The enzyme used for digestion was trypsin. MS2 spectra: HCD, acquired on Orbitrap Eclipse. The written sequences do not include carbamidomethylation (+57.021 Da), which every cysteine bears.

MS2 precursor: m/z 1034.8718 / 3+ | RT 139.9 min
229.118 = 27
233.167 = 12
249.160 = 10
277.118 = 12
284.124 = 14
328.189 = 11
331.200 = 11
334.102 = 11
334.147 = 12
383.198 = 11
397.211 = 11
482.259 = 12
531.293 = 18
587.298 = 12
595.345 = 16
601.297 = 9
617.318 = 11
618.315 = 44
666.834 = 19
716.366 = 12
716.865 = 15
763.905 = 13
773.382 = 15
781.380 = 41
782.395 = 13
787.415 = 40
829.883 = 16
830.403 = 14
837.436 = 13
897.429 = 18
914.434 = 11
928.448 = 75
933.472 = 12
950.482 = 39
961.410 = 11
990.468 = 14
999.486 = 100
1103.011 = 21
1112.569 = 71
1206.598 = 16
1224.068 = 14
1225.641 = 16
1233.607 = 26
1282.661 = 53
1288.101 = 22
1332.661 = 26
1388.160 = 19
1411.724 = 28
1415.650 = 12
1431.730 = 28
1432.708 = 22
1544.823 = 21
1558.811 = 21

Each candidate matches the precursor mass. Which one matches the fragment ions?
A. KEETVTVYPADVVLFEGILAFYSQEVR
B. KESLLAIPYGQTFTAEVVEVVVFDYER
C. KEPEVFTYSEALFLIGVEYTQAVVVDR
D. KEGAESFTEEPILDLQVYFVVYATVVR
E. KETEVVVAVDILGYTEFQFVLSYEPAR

(A)

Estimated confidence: 99%
Identified fragments: 999.486 (y8) | 928.448 (y7) | 1112.569 (y9) | 1282.661 (y11) | 618.315 (y5) | 781.380 (y6) | 787.415 (b7) | 950.482 (b8) | 1411.724 (y12) | 1431.730 (b13) | 229.118 (int(EV)) | 1332.661 (b12) | 1233.607 (b11) | 1558.811 (y13) | 1544.823 (b14) | 666.834 (b12 2+) | 531.293 (y4) | 1225.641 (y10) | 595.345 (int(PADVVL)) | 716.865 (b13 2+ 13C) | 284.124 (int(PAD)) | 837.436 (b15-H2O 2+) | 763.905 (b14-H2O 2+) | 933.472 (b8-NH3) | 716.366 (b13 2+) | 587.298 (b5) | 482.259 (int(PADVV)) | 277.118 (int(FE)) | 601.297 (y5-NH3)